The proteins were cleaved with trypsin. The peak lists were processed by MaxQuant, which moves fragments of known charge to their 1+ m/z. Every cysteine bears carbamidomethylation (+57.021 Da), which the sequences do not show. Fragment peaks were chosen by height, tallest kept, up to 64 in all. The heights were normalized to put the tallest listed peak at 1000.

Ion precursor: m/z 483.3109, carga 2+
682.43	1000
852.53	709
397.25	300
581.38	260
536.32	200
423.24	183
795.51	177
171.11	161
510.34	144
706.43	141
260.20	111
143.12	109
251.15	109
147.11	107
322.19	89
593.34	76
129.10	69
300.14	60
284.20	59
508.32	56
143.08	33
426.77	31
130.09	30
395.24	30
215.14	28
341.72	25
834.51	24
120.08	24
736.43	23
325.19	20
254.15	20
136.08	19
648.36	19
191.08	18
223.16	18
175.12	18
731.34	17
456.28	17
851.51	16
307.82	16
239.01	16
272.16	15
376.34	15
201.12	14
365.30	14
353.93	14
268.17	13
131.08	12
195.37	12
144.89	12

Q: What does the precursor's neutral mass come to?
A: Take the m/z, subtract 1.00728, multiply what remains by 2, and you get 964.607 Da.

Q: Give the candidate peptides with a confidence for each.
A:
1) LGITALHIK, near certain, 99%

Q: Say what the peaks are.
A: y1 at 147.11; y2 at 260.20; y3 at 397.25; y4 at 510.34; y5 at 581.38; y6 at 682.43; y6^2+ at 341.72; y7 at 795.51; y8 at 852.53; y8^2+ at 426.77; b2 at 171.11; b3 at 284.20; b5 at 456.28; b7 at 706.43; y1-H2O at 129.10; y1-NH3 at 130.09; y8-H2O at 834.51; a2 at 143.12; int IT at 215.14; int LH-CO at 223.16; int LH at 251.15; int ALH at 322.19; int TALH at 423.24